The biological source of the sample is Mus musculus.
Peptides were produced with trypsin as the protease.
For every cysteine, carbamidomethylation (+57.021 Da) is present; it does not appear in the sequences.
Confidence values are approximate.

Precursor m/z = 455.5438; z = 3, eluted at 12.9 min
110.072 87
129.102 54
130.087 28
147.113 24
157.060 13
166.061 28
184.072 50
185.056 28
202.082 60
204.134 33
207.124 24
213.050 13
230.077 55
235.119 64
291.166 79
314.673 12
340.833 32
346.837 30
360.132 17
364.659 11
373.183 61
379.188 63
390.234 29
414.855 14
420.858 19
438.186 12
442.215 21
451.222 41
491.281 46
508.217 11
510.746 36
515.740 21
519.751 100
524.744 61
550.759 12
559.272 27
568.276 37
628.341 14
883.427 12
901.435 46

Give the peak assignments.
y1 = 147.113, y2 = 204.134, y3 = 291.166, y4 = 390.234, y5 = 491.281, y6 = 628.341, y6++ = 314.673, y9 = 901.435, y9++ = 451.222, y10++ = 519.751, y10+++ = 346.837, y11++ = 568.276, y11+++ = 379.188, b2 = 230.077, y1-H2O = 129.102, y1-NH3 = 130.087, y9-H2O = 883.427, y9-H2O++ = 442.215, y10-H2O++ = 510.746, y11-H2O++ = 559.272, b2-NH3 = 213.050, a2 = 202.082, PH-CO internal = 207.124, PH internal = 235.119, PHGSE internal = 508.217, H immonium = 110.072

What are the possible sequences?
1. NDPHGSEHTVSGK, high